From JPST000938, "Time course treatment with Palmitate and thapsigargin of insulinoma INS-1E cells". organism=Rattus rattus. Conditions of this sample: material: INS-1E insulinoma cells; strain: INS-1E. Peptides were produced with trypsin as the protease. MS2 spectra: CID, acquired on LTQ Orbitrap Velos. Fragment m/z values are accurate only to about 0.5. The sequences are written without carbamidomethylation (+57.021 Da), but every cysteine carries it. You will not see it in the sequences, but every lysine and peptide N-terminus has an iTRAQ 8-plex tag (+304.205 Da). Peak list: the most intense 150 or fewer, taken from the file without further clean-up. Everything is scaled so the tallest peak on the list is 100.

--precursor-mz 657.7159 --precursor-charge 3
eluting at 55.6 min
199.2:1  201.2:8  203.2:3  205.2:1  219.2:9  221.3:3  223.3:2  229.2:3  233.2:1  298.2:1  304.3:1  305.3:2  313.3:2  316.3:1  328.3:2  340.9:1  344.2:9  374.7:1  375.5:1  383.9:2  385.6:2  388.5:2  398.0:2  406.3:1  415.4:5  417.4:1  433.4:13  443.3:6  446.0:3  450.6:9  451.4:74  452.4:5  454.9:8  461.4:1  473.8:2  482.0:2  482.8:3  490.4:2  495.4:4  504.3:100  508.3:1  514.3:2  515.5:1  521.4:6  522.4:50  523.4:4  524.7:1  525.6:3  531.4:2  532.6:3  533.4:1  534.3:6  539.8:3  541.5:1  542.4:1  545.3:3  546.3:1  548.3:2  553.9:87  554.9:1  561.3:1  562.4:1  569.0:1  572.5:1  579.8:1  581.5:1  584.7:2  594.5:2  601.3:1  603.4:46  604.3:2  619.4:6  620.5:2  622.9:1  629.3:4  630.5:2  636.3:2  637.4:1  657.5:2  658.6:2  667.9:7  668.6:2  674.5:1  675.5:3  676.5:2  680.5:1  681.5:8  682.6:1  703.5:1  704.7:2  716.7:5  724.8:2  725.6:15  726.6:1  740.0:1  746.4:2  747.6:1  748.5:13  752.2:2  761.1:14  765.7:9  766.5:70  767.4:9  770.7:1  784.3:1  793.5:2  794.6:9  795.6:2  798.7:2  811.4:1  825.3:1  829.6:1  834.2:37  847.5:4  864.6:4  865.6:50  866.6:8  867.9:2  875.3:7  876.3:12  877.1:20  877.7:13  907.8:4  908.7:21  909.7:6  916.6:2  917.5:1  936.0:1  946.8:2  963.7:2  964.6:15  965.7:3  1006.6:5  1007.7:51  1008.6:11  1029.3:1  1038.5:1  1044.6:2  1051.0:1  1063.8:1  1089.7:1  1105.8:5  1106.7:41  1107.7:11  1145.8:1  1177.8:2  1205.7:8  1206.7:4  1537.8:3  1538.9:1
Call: TQFLNVVVEDAK
Confidence in the match: confident
Not ruled out: none
Modified residues: only the fixed ones; Formula: C75[13C]14H147N21[15N]2O26; Bonds covered: 10 of 11; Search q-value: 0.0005; Protein: Interferon gamma inducible protein, isoform CRA_a (Ifi47, A6HDU9); Residues the ladder does not order: T1-Q2
Explained peaks: 451.4 y1, 522.4 y2, 766.5 y4, 383.9 y4^2+, 865.6 y5, 964.6 y6, 482.8 y6^2+, 532.6 y7^2+, 534.3 b2, 681.5 b3, 794.6 b4, 908.7 b5, 454.9 b5^2+, 1007.7 b6, 504.3 b6^2+, 1106.7 b7, 553.9 b7^2+, 1205.7 b8, 603.4 b8^2+, 667.9 b9^2+, 725.6 b10^2+, 761.1 b11^2+, 619.4 y3-H2O, 748.5 y4-H2O, 847.5 y5-H2O, 495.4 b6-H2O^2+, 433.4 y1-H2O or y5^2+, 452.4 y1 isotope, 620.5 y3-H2O isotope, 682.6 b3 isotope, 767.4 y4 isotope, 795.6 b4 isotope, 866.6 y5 isotope, 909.7 b5 isotope, 965.7 y6 isotope, 1008.6 b6 isotope, 1107.7 b7 isotope, 1206.7 b8 isotope